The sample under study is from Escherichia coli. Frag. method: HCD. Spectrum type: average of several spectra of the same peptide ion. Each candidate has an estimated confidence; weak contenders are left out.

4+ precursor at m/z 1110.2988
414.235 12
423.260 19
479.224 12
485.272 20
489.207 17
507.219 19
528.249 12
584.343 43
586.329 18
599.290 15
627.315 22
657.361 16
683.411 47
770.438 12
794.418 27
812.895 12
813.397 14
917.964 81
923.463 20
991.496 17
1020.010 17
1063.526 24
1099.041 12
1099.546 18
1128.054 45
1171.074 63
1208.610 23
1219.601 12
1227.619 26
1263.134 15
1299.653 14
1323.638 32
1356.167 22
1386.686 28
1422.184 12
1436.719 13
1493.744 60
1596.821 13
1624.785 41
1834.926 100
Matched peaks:
423.260,y3 +YLK
586.329,y4 +Y
657.361,y5 +A
794.418,y6 +H
923.463,y7 +E
1208.610,y9 +VW
1323.638,y10 +D
1436.719,y11 +L
1493.744,y12 +G
1624.785,y13 +M
812.895,y13(2+)
1834.926,y15 +PI
917.964,y15(2+)
991.496,y16(2+) +F
1020.010,y17(2+) +G
1063.526,y18(2+) +S
1099.041,y19(2+) +A
1171.074,y21(2+) +SG
1227.619,y22(2+) +I
1263.134,y23(2+) +A
1356.167,y25(2+) +GE
414.235,b4
485.272,b5 +A
584.343,b6 +V
683.411,b7 +V
770.438,b8 +S
1299.653,b13
1386.686,b14 +S
1596.821,b16 +PL
528.249,int(PLMGE)
599.290,int(PLMGEA)
627.315,int(PIMGLD)
813.397,y13(2+) iso1
1099.546,y19(2+) iso1
Top hit: GDKLAVVSTANQDSPLMGEAISGASGFPIMGLDVWEHAYYLK
Probability correct: 99%
Calculated mass: 4437.1661 Da
Explained intensity: 89%
Bond coverage: 27 of 41